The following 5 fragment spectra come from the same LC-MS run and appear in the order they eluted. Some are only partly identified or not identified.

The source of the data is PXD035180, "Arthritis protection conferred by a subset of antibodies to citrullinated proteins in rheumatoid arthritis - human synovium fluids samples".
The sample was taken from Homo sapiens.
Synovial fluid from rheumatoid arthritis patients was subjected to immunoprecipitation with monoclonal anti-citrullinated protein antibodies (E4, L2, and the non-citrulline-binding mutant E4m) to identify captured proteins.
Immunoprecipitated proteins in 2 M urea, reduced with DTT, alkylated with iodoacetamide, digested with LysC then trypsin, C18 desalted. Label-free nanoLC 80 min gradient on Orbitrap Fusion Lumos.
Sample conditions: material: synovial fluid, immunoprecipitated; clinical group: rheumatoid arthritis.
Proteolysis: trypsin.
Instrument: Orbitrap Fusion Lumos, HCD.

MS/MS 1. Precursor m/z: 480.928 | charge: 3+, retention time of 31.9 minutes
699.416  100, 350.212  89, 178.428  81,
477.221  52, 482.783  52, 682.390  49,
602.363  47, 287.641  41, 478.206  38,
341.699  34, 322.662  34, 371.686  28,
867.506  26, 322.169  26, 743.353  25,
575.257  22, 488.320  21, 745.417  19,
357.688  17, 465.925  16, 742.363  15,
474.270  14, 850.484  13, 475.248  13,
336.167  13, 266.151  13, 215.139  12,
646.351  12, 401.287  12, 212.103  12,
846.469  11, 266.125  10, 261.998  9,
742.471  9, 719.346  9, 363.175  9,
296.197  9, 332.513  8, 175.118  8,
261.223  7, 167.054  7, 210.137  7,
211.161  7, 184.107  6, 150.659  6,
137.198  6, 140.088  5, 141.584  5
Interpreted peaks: y1 (175.118); y3 (401.287); y4 (488.320); y5 (602.363); y6 (699.416); y6^2 (350.212); y8 (867.506); y9^2 (482.783); b2 (212.103); b4 (477.221); b5^2 (287.641); b6^2 (336.167); b7 (742.363); b7^2 (371.686); y6-NH3 (682.390); y6-NH3^2 (341.699); y8-NH3 (850.484); y9-NH3^2 (474.270); b7-NH3^2 (363.175); a2 (184.107); prec-NH3^3 (475.248); internal-HQ (266.125); internal-PPA (266.151)
Rank 1: QT[Dehydrated]HQPPAPNSLIR (confidence 85%)
Mods: dehydration on T2 | Matched intensity: 62%

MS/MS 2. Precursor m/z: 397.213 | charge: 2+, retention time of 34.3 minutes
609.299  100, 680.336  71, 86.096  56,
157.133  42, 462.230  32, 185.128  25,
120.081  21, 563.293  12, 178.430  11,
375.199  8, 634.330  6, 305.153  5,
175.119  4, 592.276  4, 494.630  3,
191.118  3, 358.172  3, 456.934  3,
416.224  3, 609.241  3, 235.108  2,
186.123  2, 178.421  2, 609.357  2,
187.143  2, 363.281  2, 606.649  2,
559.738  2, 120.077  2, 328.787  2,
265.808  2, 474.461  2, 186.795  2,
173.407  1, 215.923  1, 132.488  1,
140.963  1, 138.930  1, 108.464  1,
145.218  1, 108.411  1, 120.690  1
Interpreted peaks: y1 (175.119); y3 (375.199); y4 (462.230); y5 (609.299); y5^2 (305.153); y6 (680.336); b2 (185.128); y3-NH3 (358.172); y5-NH3 (592.276); a2 (157.133); internal-FS (235.108); imm L/I (86.096); imm F (120.081)
Rank 1: IAFSAT[Formyl]R (confidence 85%)
Mods: formylation on T6 | Matched intensity: 83%

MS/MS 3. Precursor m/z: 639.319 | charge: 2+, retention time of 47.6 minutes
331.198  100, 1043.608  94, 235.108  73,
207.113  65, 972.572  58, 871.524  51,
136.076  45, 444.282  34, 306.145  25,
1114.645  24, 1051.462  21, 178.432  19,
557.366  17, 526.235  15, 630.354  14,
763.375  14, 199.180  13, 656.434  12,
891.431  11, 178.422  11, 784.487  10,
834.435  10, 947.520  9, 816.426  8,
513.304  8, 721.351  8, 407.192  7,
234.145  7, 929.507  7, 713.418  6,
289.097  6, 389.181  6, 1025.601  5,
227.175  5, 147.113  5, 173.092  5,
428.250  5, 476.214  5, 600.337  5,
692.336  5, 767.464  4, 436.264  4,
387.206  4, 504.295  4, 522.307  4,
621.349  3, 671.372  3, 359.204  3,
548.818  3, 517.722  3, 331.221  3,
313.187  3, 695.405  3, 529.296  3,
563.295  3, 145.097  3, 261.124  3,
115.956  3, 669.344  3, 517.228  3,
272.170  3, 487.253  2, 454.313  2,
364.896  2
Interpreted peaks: y2 (272.170); y3 (359.204); y5 (563.295); y6 (692.336); y7 (763.375); y8 (891.431); y9 (1051.462); y9^2 (526.235); b2 (227.175); b3 (387.206); y9-H2O^2 (517.228); y9-NH3^2 (517.722); a2 (199.180)
Rank 1: LIC[Carbamidomethyl]QAT[Formyl]GFSPR (confidence 40%)

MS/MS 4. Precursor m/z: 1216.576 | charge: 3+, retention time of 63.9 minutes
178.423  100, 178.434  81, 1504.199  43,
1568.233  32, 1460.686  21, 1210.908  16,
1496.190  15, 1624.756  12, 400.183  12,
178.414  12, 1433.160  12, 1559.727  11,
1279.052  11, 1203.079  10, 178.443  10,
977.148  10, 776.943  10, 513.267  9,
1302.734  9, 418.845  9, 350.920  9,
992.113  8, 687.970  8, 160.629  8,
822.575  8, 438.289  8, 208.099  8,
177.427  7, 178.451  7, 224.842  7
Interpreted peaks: -
Rank 1: none found

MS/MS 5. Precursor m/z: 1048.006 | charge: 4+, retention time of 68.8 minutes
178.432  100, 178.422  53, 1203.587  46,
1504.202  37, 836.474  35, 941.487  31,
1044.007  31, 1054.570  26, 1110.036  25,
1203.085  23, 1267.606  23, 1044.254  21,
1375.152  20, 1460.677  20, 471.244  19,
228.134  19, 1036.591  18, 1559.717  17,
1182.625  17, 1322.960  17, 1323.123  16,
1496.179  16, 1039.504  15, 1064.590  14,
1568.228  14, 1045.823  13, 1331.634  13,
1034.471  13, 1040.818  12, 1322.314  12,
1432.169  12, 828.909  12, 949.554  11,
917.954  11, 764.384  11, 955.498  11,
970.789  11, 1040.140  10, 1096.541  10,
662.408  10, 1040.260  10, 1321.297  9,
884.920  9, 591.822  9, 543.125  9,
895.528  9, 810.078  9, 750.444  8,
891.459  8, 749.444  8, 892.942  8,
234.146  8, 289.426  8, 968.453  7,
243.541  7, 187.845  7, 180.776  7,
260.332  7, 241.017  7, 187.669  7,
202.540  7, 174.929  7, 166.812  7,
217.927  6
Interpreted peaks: y2 (234.146); y6 (662.408); y7 (749.444); y8 (836.474); y9 (949.554); y10 (1036.591); y20^2 (1110.036); y22^2 (1203.085); y23^2 (1267.606); y24^2 (1331.634); y25^2 (1375.152); y26^2 (1432.169); y27^2 (1460.677); y28^2 (1504.202); y29^2 (1568.228); y29^3 (1045.823); y36^3 (1321.297); b2 (228.134); b8 (941.487); b8^2 (471.244); b9 (1054.570); b10 (1182.625); b10^2 (591.822); b14^2 (764.384); b16^2 (892.942); y24-NH3^2 (1323.123); y29-NH3^2 (1559.717); y22^2 M+1 (1203.587)
Rank 1: VQWKVDNALQSGNSQESVTEQDSKDS[Formyl]TYSLSSTLTLSK (confidence 10%); alternatively VQWKVDNALQSGNSQESVTEQDS[Formyl]KDSTYSLSSTLTLSK (confidence 10%); alternatively VQWKVDNALQSGNSQESVTEQDSKDSTYS[Formyl]LSSTLTLSK (confidence 5%); alternatively VQWKVDNALQSGNSQESVTEQDSKDST[Formyl]YSLSSTLTLSK (confidence 5%)